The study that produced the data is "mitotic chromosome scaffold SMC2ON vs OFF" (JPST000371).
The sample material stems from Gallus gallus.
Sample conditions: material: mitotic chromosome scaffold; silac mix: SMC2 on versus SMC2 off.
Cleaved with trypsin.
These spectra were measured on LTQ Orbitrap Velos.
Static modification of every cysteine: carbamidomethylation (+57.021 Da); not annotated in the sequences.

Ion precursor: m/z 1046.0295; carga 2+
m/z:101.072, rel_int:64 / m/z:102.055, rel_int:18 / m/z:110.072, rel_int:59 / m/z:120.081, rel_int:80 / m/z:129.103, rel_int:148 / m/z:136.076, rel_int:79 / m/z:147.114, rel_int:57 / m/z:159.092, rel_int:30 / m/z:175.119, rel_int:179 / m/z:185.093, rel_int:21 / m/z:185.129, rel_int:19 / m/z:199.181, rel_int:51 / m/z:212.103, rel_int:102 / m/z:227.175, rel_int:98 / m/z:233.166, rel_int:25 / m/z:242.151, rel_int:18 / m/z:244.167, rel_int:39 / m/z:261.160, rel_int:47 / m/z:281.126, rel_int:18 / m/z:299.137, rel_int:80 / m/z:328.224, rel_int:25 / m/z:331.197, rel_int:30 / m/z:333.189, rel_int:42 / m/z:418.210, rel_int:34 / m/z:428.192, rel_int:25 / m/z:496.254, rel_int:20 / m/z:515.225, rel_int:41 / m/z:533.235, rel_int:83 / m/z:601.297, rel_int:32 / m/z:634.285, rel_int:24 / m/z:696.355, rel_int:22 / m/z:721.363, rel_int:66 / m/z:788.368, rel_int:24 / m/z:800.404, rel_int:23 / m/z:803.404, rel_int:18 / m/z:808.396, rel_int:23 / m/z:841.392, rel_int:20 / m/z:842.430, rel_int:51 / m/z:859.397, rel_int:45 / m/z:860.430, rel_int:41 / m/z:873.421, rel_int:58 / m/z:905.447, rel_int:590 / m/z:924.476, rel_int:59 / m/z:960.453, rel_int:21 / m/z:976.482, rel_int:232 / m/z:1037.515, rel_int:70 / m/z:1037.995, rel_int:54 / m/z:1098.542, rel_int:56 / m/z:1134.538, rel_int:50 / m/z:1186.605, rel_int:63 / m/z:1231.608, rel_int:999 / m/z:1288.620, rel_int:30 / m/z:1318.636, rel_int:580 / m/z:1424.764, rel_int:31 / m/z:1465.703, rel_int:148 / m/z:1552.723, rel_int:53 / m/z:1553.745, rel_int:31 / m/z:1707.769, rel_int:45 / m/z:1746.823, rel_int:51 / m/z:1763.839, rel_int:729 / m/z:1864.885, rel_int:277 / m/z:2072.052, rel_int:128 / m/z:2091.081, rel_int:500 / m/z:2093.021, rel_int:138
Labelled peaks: y(1) +R = 175.12; y(3) +SA = 333.19; y(4) +Y = 496.25; y(6) +PQ = 721.36; y(7) +S = 808.40; y(8) +P = 905.45; y(9) +A = 976.48; y(11) +SA = 1134.54; y(12) +P = 1231.61; y(13) +S = 1318.64; y(14) +F = 1465.70; y(15) +S = 1552.72; y(17) +PN = 1763.84; y(18) +T = 1864.89; b(2) +LL = 227.18; b(3) +T = 328.22; b(12) = 1186.61; y(17)-NH3 = 1746.82; y(17)-H2O 2+ = 873.42; b(8)-H2O = 842.43; b(11)-NH3 = 1098.54; a(2) = 199.18; precursor-NH3 2+ = 1037.52; internal-SP = 185.09; internal-PN = 212.10; internal-PNS-H2O = 281.13; internal-PNS = 299.14; internal-PNSFS = 533.24; Imm-Q = 101.07; Imm-F = 120.08; Imm-Y = 136.08
Peptide call: LLTPNSFSPSAAPSPQYSAR
Match confidence: 99%
Could also be: none found
Elemental formula: C93H143N25O30
Theoretical neutral mass: 2090.0433 Da
Precursor error: +0.6 ppm
Intensity explained: 73%